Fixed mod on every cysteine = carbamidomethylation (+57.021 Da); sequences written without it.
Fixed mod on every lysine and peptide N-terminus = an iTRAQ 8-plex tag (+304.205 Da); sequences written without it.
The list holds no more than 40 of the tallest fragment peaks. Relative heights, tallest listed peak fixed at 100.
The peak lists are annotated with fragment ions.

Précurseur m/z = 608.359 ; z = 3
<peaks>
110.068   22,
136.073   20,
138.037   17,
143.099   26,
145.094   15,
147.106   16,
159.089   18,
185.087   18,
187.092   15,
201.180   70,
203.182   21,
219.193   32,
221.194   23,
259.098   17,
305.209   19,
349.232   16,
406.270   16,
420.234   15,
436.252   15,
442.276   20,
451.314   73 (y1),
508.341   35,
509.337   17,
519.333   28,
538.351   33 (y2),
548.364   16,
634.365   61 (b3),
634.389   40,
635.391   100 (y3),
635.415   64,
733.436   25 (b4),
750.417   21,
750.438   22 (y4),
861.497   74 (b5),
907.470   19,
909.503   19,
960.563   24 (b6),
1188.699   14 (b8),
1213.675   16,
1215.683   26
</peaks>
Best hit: TLDVQVLDPSK
Match confidence: very strong, 99%
Mods: only the fixed ones | Molecular formula: C67[13C]14H139N19[15N]2O25 | Calculated monoisotopic mass: 1822.0661 Da | Bond coverage: 8 of 10 | Protein match: Synaptotagmin (Ahy_A03g016421, A0A445E374) | Protein positions: 243-253 | Protein's organism: Arachis hypogaea

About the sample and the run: Sample: Arachis hypogaea. Conditions of this sample: run type: fraction series; material: shell; extract: high-pH reversed-phase peptide fraction; itraq channels: mixed treatment conditions. Digestion protease: trypsin. Acquisition instrument: TripleTOF 5600.